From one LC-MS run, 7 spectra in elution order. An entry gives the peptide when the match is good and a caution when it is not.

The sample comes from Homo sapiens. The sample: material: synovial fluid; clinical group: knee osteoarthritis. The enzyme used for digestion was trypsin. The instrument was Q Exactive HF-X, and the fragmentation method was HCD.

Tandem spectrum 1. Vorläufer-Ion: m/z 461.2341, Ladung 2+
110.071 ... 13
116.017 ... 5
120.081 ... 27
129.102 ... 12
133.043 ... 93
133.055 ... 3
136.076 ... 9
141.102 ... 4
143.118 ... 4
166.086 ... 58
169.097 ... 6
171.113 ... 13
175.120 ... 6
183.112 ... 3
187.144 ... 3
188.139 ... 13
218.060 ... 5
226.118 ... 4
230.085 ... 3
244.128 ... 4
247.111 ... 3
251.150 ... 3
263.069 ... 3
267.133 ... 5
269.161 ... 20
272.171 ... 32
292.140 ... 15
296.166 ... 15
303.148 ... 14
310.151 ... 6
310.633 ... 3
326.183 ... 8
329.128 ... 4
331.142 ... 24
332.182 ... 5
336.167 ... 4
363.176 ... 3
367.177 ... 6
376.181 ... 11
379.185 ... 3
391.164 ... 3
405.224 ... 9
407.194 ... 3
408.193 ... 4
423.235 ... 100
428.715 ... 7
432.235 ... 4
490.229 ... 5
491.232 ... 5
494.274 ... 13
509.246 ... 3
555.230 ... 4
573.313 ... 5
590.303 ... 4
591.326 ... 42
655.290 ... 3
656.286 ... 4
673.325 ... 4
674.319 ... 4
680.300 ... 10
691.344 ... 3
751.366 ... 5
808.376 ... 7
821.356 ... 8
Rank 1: LGC[Carbamidomethyl]PAPGHL
Reliability: 99%
Runners-up: -
Error: -0.2 ppm
Share of listed intensity explained: 57%
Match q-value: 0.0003
Assignments: {"269.161": "y2", "326.183": "y3", "423.235": "y4", "494.274": "y5", "591.326": "y6", "296.166": "y6++", "376.181": "y7++", "808.376": "y8", "171.113": "b2", "331.142": "b3", "251.150": "y2-H2O", "405.224": "y4-H2O", "143.118": "a2", "303.148": "a3", "226.118": "APG internal", "292.140": "PGH internal", "329.128": "C[Carbamidomethyl]PA internal", "363.176": "APGH internal", "110.071": "immonium H", "133.043": "immonium C(cam)"}

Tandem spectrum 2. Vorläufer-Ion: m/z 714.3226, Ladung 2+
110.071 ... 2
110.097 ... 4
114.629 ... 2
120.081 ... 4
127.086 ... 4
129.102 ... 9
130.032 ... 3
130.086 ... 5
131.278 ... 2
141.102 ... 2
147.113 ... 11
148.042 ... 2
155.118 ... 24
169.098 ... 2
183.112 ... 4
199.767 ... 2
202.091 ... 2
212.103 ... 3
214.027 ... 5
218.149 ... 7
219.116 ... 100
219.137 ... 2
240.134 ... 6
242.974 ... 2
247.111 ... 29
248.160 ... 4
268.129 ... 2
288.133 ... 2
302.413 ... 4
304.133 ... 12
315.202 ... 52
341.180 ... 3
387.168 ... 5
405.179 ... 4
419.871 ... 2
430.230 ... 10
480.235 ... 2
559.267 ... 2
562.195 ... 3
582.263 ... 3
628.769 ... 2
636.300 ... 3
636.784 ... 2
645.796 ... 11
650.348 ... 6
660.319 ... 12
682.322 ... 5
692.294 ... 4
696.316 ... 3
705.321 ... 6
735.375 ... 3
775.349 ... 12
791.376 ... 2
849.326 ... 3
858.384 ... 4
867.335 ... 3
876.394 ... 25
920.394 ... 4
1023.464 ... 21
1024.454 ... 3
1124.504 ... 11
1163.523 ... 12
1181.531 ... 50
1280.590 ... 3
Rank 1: M[Oxidation]VGTFTDTEDPAK
Reliability: 99%
Runners-up: -
Error: +1.4 ppm
Share of listed intensity explained: 77%
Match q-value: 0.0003
Assignments: {"147.113": "y1", "218.149": "y2", "315.202": "y3", "430.230": "y4", "559.267": "y5", "660.319": "y6", "775.349": "y7", "876.394": "y8", "1023.464": "y9", "1124.504": "y10", "1181.531": "y11", "1280.590": "y12", "247.111": "b2", "304.133": "b3", "405.179": "b4", "129.102": "y1-H2O", "130.086": "y1-NH3", "858.384": "y8-H2O", "1163.523": "y11-H2O", "582.263": "y11-H2O++", "183.112": "b2-CH4SO", "240.134": "b3-CH4SO", "341.180": "b4-CH4SO", "387.168": "b4-H2O", "219.116": "a2", "682.322": "p-CH4SO++", "705.321": "p-H2O++", "141.102": "PA-CO internal", "169.098": "PA internal", "120.081": "immonium F"}

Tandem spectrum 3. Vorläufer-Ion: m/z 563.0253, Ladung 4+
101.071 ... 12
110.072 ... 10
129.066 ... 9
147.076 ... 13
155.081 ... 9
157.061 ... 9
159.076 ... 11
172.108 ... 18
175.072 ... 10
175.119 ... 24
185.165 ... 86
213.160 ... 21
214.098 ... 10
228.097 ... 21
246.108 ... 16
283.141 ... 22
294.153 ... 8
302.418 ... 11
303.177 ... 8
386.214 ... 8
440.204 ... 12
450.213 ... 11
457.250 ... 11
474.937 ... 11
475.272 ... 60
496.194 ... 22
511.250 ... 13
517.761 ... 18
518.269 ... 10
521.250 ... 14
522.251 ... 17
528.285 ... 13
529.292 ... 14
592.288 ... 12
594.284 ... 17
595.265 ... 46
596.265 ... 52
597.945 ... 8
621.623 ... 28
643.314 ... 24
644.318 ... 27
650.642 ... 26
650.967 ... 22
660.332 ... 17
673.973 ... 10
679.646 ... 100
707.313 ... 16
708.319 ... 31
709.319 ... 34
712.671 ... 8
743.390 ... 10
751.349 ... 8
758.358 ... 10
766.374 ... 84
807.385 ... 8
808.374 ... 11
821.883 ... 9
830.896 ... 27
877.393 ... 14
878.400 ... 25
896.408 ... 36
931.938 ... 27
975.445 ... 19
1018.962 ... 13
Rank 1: IVSSAMEPDREYH[Carbamidomethyl]FGQAVR
Reliability: 60%
Runners-up: other, 40%
Assignments: {"175.119": "y1", "517.761": "y8++", "660.332": "y10++", "766.374": "y12++", "511.250": "y12+++", "830.896": "y13++", "896.408": "y14++", "597.945": "y14+++", "931.938": "y15++", "621.623": "y15+++", "975.445": "y16++", "650.642": "y16+++", "1018.962": "y17++", "679.646": "y17+++", "712.671": "y18+++", "213.160": "b2", "821.883": "y13-H2O++", "185.165": "a2", "147.076": "SS-CO internal", "157.061": "SS-H2O internal", "159.076": "SA internal", "175.072": "SS internal", "228.097": "SSA-H2O internal", "246.108": "SSA internal", "101.071": "immonium Q", "110.072": "immonium H"}

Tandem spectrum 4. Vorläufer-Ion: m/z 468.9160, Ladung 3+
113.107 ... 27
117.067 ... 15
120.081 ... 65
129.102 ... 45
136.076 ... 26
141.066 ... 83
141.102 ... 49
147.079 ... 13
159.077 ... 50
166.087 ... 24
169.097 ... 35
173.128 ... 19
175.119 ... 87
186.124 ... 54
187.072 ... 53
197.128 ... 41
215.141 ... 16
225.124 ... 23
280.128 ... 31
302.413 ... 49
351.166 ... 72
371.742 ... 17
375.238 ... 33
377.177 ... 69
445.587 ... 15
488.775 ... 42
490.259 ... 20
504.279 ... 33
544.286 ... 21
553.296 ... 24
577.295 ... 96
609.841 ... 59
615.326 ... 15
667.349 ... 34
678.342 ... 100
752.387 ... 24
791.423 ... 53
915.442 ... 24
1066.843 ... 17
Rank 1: ADLEK[Carbamidomethyl]LTSLSDR
Reliability: 75%
Runners-up: other, 25%
Assignments: {"175.119": "y1", "377.177": "y3", "490.259": "y4", "577.295": "y5", "678.342": "y6", "791.423": "y7", "488.775": "y8++", "553.296": "y9++", "609.841": "y10++", "667.349": "y11++", "187.072": "b2", "544.286": "y9-H2O++", "159.077": "a2", "197.128": "LT-H2O internal", "215.141": "LT internal"}

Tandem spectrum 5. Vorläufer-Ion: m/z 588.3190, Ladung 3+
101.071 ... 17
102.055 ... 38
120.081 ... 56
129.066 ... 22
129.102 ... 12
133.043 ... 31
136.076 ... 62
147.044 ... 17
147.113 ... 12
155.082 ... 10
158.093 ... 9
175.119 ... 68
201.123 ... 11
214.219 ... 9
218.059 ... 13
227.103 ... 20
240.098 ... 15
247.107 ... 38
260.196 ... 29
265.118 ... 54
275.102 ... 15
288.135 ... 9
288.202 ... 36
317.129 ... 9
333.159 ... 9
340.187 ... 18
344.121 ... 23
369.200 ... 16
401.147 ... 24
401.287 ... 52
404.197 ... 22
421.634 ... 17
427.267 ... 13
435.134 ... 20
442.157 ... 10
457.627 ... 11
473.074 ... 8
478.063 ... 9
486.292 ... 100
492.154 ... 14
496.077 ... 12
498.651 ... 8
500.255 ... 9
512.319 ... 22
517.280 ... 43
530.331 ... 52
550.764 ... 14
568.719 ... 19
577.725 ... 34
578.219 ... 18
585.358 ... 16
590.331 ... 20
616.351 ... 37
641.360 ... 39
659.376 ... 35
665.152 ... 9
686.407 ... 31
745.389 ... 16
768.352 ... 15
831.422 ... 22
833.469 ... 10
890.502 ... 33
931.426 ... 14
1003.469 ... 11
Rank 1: M[Oxidation]K[Carbamidomethyl]ALVEQGFTVPEIK
Reliability: 60%
Runners-up: [Carbamidomethyl]-M[Oxidation]KALVEQGFTVPEIK, 15%; other, 25%
Assignments for the first candidate: {"147.113": "y1", "260.196": "y2", "486.292": "y4", "585.358": "y5", "686.407": "y6", "833.469": "y7", "890.502": "y8", "333.159": "b2", "404.197": "b3", "517.280": "b4", "616.351": "b5", "745.389": "b6", "129.102": "y1-H2O", "500.255": "b4-NH3", "340.187": "PEI internal", "101.071": "immonium Q", "102.055": "immonium E", "120.081": "immonium F"}

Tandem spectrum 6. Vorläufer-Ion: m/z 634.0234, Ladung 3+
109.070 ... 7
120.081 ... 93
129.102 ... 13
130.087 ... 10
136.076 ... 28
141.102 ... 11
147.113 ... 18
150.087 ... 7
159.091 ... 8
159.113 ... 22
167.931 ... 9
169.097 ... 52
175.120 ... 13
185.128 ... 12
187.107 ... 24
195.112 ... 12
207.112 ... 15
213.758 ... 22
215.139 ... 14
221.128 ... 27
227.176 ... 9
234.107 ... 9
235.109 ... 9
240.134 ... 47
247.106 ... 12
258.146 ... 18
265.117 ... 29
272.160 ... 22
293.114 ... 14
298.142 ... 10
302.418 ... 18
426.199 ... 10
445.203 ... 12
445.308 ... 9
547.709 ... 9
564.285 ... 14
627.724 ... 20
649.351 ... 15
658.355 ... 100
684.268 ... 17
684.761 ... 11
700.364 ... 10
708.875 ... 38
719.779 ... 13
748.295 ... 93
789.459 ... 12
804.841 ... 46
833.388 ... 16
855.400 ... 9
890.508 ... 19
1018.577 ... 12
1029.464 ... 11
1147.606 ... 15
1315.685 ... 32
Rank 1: VSALLTPAEQTGTWK[Carbamidomethyl]LK
Reliability: 70%
Runners-up: other, 30%
Assignments: {"147.113": "y1", "445.308": "y3", "789.459": "y6", "890.508": "y7", "1018.577": "y8", "1147.606": "y9", "1315.685": "y11", "658.355": "y11++", "708.875": "y12++", "187.107": "b2", "258.146": "b3", "129.102": "y1-H2O", "130.087": "y1-NH3", "649.351": "y11-H2O++", "700.364": "y12-NH3++", "169.097": "b2-H2O", "240.134": "b3-H2O", "159.113": "a2", "272.160": "SAL internal", "426.199": "PAEQ internal", "159.091": "immonium W"}

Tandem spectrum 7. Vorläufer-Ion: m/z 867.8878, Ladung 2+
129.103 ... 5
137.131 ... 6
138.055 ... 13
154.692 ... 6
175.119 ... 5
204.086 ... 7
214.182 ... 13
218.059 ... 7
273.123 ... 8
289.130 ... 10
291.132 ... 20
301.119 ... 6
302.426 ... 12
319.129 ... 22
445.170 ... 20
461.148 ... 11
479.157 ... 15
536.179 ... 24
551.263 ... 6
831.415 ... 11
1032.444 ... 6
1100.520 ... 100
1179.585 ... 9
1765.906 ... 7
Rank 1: [Delta:H(2)C(2)]-EYC[Carbamidomethyl]GVPGDGDEELLR
Reliability: 35%
Runners-up: other, 65%
Assignments: {"175.119": "y1", "831.415": "y7", "1100.520": "y10", "319.129": "b2", "479.157": "b3", "536.179": "b4", "301.119": "b2-H2O", "461.148": "b3-H2O", "291.132": "a2", "218.059": "C[Carbamidomethyl]G internal"}